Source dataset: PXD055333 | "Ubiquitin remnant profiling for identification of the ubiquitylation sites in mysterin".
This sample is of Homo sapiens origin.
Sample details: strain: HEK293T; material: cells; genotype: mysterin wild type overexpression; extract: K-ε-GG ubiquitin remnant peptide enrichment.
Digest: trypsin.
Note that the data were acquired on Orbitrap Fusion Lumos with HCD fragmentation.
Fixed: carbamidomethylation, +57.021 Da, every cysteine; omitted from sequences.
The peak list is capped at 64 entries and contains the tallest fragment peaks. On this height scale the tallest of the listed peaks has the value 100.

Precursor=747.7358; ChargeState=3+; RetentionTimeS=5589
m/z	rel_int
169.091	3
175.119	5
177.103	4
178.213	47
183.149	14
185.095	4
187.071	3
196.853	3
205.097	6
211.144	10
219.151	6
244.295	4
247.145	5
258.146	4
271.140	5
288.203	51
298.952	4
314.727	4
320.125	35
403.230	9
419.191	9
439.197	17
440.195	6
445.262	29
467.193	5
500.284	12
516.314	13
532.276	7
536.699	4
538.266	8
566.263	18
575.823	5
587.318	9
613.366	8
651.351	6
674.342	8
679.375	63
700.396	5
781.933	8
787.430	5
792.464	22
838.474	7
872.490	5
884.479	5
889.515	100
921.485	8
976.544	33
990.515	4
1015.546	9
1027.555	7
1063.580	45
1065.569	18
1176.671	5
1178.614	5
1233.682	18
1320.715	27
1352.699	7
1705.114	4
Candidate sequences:
- FGDFVLK[+114.0429]SGLSSPIYIDLR - 0.99
Modified residues: a diglycine remnant of ubiquitin on K7
Chemical formula: C104H161N25O30
Calculated monoisotopic mass: 2240.1841 Da
Precursor error: +0.6 ppm
Share of listed intensity explained: 77%
Backbone bonds with an ion: 17 of 18
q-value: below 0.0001
Taxon: Homo sapiens
Residues the ladder does not order: F1-G2
What each peak is: 175.119 -> y1; 288.203 -> y2; 403.230 -> y3; 516.314 -> y4; 679.375 -> y5; 792.464 -> y6; 889.515 -> y7; 445.262 -> y7++; 976.544 -> y8; 1063.580 -> y9; 1176.671 -> y10; 1233.682 -> y11; 1320.715 -> y12; 781.933 -> y13++; 838.474 -> y14++; 205.097 -> b2; 320.125 -> b3; 467.193 -> b4; 566.263 -> b5; 921.485 -> b7; 1178.614 -> b10; 1352.699 -> b12; 872.490 -> y7-NH3; 990.515 -> b8-H2O; 177.103 -> a2; 439.197 -> a4; 538.266 -> a5; 183.149 -> internal-PI-CO; 211.144 -> internal-PI; 219.151 -> internal-FV-CO; 247.145 -> internal-FV; 258.146 -> internal-SGL; 419.191 -> internal-GDFV; 500.284 -> internal-LK[+114.0429]SG